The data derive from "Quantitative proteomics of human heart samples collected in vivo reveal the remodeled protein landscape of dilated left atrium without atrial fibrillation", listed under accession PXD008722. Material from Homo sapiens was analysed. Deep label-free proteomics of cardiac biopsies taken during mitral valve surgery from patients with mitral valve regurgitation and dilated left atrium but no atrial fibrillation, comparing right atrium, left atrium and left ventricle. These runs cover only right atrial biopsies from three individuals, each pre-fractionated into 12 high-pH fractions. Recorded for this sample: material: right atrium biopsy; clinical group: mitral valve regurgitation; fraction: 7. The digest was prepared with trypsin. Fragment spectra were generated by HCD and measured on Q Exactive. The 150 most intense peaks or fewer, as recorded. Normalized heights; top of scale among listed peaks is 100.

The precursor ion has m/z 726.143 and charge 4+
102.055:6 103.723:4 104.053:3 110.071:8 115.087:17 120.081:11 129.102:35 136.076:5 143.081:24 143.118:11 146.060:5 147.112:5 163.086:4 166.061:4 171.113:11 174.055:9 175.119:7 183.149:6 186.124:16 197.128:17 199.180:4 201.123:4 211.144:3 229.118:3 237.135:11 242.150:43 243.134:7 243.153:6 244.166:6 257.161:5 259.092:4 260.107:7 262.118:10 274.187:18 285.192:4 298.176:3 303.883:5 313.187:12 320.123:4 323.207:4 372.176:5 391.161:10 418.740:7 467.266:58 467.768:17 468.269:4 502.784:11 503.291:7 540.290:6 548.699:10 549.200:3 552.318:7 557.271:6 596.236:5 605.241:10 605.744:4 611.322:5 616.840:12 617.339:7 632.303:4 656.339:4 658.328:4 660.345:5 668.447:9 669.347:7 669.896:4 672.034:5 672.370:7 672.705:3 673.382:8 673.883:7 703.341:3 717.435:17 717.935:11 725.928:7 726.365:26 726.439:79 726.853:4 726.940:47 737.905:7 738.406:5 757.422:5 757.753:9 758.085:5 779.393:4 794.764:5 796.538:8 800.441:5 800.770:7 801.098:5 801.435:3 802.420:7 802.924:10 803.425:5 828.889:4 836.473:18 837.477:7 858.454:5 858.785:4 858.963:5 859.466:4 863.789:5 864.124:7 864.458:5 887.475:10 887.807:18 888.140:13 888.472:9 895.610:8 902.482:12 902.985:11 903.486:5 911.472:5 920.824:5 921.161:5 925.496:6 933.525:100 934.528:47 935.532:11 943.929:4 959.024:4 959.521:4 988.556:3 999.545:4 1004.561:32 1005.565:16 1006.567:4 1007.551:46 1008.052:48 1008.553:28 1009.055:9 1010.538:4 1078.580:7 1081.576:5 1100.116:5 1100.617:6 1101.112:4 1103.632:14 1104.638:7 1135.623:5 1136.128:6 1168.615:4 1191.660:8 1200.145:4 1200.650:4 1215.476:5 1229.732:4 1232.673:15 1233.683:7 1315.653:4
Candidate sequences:
#1 AAVAW[+3.9949]EAGKPLSIEEIEVAPPKAHEVR, 0.90
Molecular formula: C130H209N35O40
Bonds covered: 21 of 26
Protein match: Alcohol dehydrogenase class-3 (ADH5, P11766)
Location: 10-36
Taxon: Homo sapiens
Identified fragments: immonium E = 102.055, immonium H = 110.071, a2 = 115.087, b2 = 143.081, internal-AV-CO = 143.118, internal-AV = 171.113, y1 = 175.119, internal-PL-CO = 183.149, internal-GK = 186.124, internal-LS = 201.123, internal-PL = 211.144, internal-EV = 229.118, b3 = 242.150, internal-IE = 243.134, b3 M+1 = 243.153, y2-NH3 = 257.161, internal-EE = 259.092, internal-AW[+3.9949] = 262.118, y2 = 274.187, a4 = 285.192, internal-PLS = 298.176, b4 = 313.187, internal-W[+3.9949]E = 320.123, internal-PPK = 323.207, internal-IEE = 372.176, internal-AW[+3.9949]E = 391.161, y7(2+) = 418.740, y8(2+) = 467.266, y8(2+) M+1 = 467.768, y8(2+) M+2 = 468.269, y9(2+) = 502.784, y9(2+) M+1 = 503.291, y4 = 540.290, y10(2+) = 552.318, y5 = 611.322, y11(2+) = 616.840, y11(2+) M+1 = 617.339, b6 = 632.303, internal-PPKAHE = 660.345, internal-PLSIEE = 669.347, y18(3+) = 672.034, y18(3+) M+1 = 672.370, y18(3+) M+2 = 672.705, y12(2+) = 673.382, y12(2+) M+1 = 673.883, b7 = 703.341, y13(2+) = 737.905, y13(2+) M+1 = 738.406, y21(3+) = 757.422, y21(3+) M+1 = 757.753, y21(3+) M+2 = 758.085, y22(3+) = 800.441, y22(3+) M+1 = 800.770, y22(3+) M+2 = 801.098, y22(3+) M+3 = 801.435, y14(2+) = 802.420, y14(2+) M+1 = 802.924, y14(2+) M+2 = 803.425, y7 = 836.473, y7 M+1 = 837.477, y23(3+) = 863.789, y23(3+) M+1 = 864.124, y23(3+) M+2 = 864.458, y24(3+) = 887.475, y24(3+) M+1 = 887.807, y24(3+) M+2 = 888.140, y24(3+) M+3 = 888.472, y16(2+) = 902.482, y16(2+) M+1 = 902.985, y16(2+) M+2 = 903.486, y8 = 933.525, y8 M+1 = 934.528, y8 M+2 = 935.532, y17(2+) = 959.024, y17(2+) M+1 = 959.521, y9 = 1004.561, y9 M+1 = 1005.565, y9 M+2 = 1006.567, y18(2+) = 1007.551, y18(2+) M+1 = 1008.052, y18(2+) M+2 = 1008.553, y18(2+) M+3 = 1009.055, b11-NH3 = 1081.576, y20(2+) = 1100.116, y20(2+) M+1 = 1100.617, y20(2+) M+2 = 1101.112, y10 = 1103.632, y10 M+1 = 1104.638, y21(2+) = 1135.623, y21(2+) M+1 = 1136.128, y22(2+) = 1200.145, y22(2+) M+1 = 1200.650, y11 = 1232.673, y11 M+1 = 1233.683